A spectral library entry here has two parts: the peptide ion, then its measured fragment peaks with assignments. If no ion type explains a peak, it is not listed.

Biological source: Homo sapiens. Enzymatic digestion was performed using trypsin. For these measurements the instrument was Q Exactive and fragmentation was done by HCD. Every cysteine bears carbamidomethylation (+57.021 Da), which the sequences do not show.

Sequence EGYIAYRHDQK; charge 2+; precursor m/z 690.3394
(110.072, 17) imm. H
(129.102, 33) y1-H2O
(136.076, 100) imm. Y
(147.113, 20) y1
(187.071, 25) b2
(257.160, 27) y2-H2O
(258.144, 45) y2-NH3
(275.171, 34) y2
(350.134, 54) b3
(617.288, 25) b10 2+
(625.815, 24) y10 2+
(683.358, 15) y5
(846.420, 45) y6
(900.437, 16) y7-NH3
(917.458, 83) y7
(1030.540, 30) y8
(1087.494, 17) b9-H2O
(1105.506, 65) b9
Posterior probability: 0.99

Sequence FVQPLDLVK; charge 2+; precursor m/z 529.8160
(84.045, 26) imm. Q-NH3
(84.081, 9) imm. K-NH3
(86.097, 79) imm. L/I
(101.071, 51) imm. Q
(120.081, 97) imm. F
(129.102, 14) y1-H2O
(130.086, 8) y1-NH3
(147.113, 18) y1
(201.123, 14) int LD-CO
(219.149, 100) a2
(228.134, 9) int VQ
(229.118, 36) int LD
(246.181, 10) y2
(247.144, 24) b2
(326.171, 22) int PLD
(342.202, 21) int LDL
(359.264, 13) y3
(375.202, 7) b3
(397.742, 30) y7-H2O 2+
(439.255, 24) int PLDL
(474.292, 13) y4
(538.323, 11) int PLDLV
(587.376, 9) y5
(684.430, 68) y6
(794.477, 16) y7-H2O
(795.462, 46) y7-NH3
(812.487, 8) y7
Posterior probability: 0.99

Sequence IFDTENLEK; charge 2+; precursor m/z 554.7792
(84.045, 4) imm. E-H2O
(84.081, 7) imm. K-NH3
(86.097, 100) imm. L/I
(102.055, 3) imm. E
(120.081, 40) imm. F
(129.102, 10) y1-H2O
(130.087, 4) y1-NH3
(147.113, 5) y1
(217.080, 2) int DT
(228.134, 3) int NL
(233.165, 33) a2
(258.145, 3) y2-H2O
(261.160, 7) b2
(263.103, 2) int FD
(276.155, 3) y2
(345.140, 2) int TEN
(389.240, 4) y3
(460.167, 5) int DTEN
(503.283, 6) y4
(632.326, 3) y5
(733.373, 10) y6
(830.388, 3) y7-H2O
(831.378, 3) y7-NH3
(848.399, 29) y7
(995.467, 16) y8
Posterior probability: 0.99